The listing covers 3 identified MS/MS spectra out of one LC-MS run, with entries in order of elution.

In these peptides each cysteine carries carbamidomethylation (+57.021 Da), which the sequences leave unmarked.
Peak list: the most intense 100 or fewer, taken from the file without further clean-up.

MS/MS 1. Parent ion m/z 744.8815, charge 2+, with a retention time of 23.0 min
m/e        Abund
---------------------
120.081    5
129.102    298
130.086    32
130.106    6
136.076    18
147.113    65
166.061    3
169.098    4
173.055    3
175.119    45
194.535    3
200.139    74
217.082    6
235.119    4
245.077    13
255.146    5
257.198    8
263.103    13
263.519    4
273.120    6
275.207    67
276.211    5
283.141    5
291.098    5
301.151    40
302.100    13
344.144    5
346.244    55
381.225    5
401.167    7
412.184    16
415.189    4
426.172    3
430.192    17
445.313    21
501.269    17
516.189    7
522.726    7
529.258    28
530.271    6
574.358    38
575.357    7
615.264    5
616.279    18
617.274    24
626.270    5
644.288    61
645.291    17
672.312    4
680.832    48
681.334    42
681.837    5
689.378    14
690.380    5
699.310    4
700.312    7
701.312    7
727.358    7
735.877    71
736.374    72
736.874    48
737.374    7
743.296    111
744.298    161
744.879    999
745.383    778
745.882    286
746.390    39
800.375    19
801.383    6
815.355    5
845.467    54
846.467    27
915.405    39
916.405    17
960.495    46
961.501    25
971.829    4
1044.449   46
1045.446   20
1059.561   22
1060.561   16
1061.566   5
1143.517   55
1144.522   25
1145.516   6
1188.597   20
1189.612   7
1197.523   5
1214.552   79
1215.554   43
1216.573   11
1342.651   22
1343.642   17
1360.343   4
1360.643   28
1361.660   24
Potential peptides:
1. KGDEVDGVDEVAKK | very high
Order not shown by the fragments: G2-D3
Peak labels:
129.10,y1-18
130.09,y1-17
130.11,y1-18 iso1
147.11,y1
169.10,b2-17
173.06,internal-GD
200.14,internal-AK
217.08,internal-DE-28
245.08,internal-DE
257.20,y2-18
275.21,y2
276.21,y2 iso1
283.14,b3-18
301.15,b3
302.10,internal-GDE
344.14,internal-DEV
346.24,y3
401.17,internal-GDEV
412.18,b4-18
430.19,b4
445.31,y4
501.27,a5
522.73,b10(2+)
529.26,b5
574.36,y5
575.36,y5 iso1
626.27,b6-18
644.29,b6
645.29,b6 iso1
672.31,y13-17(2+)
680.83,y13(2+)
681.33,y13(2+) iso1
681.84,y13(2+) iso2
689.38,y6
690.38,y6 iso1
701.31,b7
735.88,precursor-18(2+)
736.37,precursor-17(2+)
736.87,precursor-17(2+) iso1
737.37,precursor-17(2+) iso2
744.88,precursor(2+)
745.38,precursor(2+) iso1
745.88,precursor(2+) iso2
746.39,precursor(2+) iso3
800.38,b8
801.38,b8 iso1
845.47,y8
846.47,y8 iso1
915.41,b9
916.41,b9 iso1
960.50,y9
961.50,y9 iso1
1044.45,b10
1045.45,b10 iso1
1059.56,y10
1060.56,y10 iso1
1061.57,y10 iso2
1143.52,b11
1144.52,b11 iso1
1145.52,b11 iso2
1188.60,y11
1197.52,b12-17
1214.55,b12
1215.55,b12 iso1
1342.65,b13
1360.64,y13

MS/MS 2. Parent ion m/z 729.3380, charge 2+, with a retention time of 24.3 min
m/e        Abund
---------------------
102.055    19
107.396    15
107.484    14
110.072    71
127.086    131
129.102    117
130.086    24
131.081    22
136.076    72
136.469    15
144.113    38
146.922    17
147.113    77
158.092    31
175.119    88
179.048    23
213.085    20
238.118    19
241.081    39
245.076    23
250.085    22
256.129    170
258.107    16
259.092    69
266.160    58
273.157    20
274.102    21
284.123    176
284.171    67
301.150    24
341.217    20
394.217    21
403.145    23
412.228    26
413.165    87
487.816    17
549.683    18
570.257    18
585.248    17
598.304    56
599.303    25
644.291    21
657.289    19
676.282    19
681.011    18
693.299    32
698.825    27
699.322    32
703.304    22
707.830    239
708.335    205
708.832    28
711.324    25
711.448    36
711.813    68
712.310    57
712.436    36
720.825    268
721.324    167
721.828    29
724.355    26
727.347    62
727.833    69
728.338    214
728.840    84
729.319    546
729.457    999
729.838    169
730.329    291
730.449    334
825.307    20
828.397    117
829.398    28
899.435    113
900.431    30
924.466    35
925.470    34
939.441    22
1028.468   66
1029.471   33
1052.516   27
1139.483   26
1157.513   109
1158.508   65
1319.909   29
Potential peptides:
1. [Carbamyl]-KEEEATEWQHK | very high
Order not shown by the fragments: K1-E2
Peak labels:
102.06,immonium E
110.07,immonium H
129.10,y1-18
130.09,y1-17
144.11,a1
147.11,y1
241.08,internal-EE-18
259.09,internal-EE
266.16,y2-18
273.16,a2
284.12,b2-17
284.17,y2
301.15,b2
394.22,y3-18
412.23,y3
413.17,b3-17
570.26,y9-18(2+)
598.30,y4
599.30,y4 iso1
720.83,precursor-17(2+)
721.32,precursor-17(2+) iso1
721.83,precursor-17(2+) iso2
727.35,y5
828.40,y6
829.40,y6 iso1
899.44,y7
900.43,y7 iso1
1028.47,y8
1029.47,y8 iso1
1157.51,y9
1158.51,y9 iso1

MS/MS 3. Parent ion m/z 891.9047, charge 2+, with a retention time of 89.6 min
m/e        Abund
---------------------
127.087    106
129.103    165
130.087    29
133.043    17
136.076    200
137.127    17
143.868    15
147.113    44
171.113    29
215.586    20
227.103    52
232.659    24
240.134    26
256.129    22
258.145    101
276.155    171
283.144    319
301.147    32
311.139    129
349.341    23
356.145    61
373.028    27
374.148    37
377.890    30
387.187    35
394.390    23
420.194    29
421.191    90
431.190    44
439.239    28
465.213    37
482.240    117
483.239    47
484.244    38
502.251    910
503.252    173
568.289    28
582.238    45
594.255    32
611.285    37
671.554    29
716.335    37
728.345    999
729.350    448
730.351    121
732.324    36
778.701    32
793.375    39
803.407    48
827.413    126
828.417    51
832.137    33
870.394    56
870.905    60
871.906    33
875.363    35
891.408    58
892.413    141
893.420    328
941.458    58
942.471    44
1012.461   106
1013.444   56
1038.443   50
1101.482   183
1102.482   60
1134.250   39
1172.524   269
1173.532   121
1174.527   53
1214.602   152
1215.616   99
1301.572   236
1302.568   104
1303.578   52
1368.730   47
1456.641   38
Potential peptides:
1. [Carbamyl]-YFKEACNVPEPEEK | high
Order not shown by the fragments: Y1-K3, P9-E10, P11-E12
Peak labels:
129.10,y1-18
130.09,y1-17
133.04,immonium C(cam)
136.08,immonium Y
147.11,y1
227.10,internal-PE
258.15,y2-18
276.16,y2
356.15,internal-EPE
374.15,internal-CNV
387.19,y3-18
465.21,b3-17
482.24,b3
483.24,b3 iso1
502.25,y4
503.25,y4 iso1
582.24,internal-PEPEE
594.26,b4-17
611.29,b4
728.35,y6
729.35,y6 iso1
730.35,y6 iso2
827.41,y7
828.42,y7 iso1
941.46,y8
1038.44,b8-17
1101.48,y9
1102.48,y9 iso1
1172.52,y10
1173.53,y10 iso1
1174.53,y10 iso2
1301.57,y11
1302.57,y11 iso1
1303.58,y11 iso2

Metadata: The sample material stems from Homo sapiens. Nuclear extracts pulled down with allele-specific DNA baits, dimethyl labelled or label-free, digested; nanoLC-MS/MS on Q Exactive. Nuclear proteome by FASP and strong anion exchange fractionation, 4 h gradient. Experimental condition: strain: LoVo. Digest: trypsin. MS/MS fragmentation: HCD.